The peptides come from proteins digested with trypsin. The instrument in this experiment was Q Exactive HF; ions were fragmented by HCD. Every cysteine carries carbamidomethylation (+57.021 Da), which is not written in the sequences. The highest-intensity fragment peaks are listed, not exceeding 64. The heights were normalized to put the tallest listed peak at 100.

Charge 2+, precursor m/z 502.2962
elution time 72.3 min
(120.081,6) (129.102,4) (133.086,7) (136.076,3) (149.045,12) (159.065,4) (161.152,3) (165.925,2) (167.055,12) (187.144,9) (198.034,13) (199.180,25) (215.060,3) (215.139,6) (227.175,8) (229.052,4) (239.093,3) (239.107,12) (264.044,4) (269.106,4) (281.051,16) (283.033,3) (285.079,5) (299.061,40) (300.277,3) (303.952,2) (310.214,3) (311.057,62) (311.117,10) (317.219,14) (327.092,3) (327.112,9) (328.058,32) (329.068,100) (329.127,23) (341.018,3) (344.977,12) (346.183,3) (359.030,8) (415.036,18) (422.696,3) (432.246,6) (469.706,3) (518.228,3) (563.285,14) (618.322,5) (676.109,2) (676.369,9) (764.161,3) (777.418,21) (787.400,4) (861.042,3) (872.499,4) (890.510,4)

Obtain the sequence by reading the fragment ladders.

The precursor sits at m/z 502.2962 with charge 2+, so the neutral mass is 1002.578 Da.

Reading from the C-terminal end, the y series starts at water plus a proton (19.018):
y ion 317.219: +298.201 = a gap that this step does not resolve
y ion 432.246: +115.027 = D
y ion 563.285: +131.039 = M
y ion 676.369: +113.084 = L/I
y ion 777.418: +101.049 = T
y ion 890.510: +113.092 = L/I
From the final y ion to the full peptide (MH+): 113.08 = L/I

Sequence with mass gaps: LLTLMD<gap 298.201>. L stands for leucine or isoleucine, which have the same mass.

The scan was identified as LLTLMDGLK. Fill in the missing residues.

298.201: GLK, 298.200 by calculation
The whole peptide comes to 1002.578 Da, against 1002.578 measured.

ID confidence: 0.99
Assigned peaks: {"y3": 317.219, "y4": 432.246, "y5": 563.285, "y6": 676.369, "y7": 777.418, "y8": 890.510, "b2": 227.175, "y1-H2O": 129.102, "y8-H2O": 872.499, "b3-H2O": 310.214, "a2": 199.180}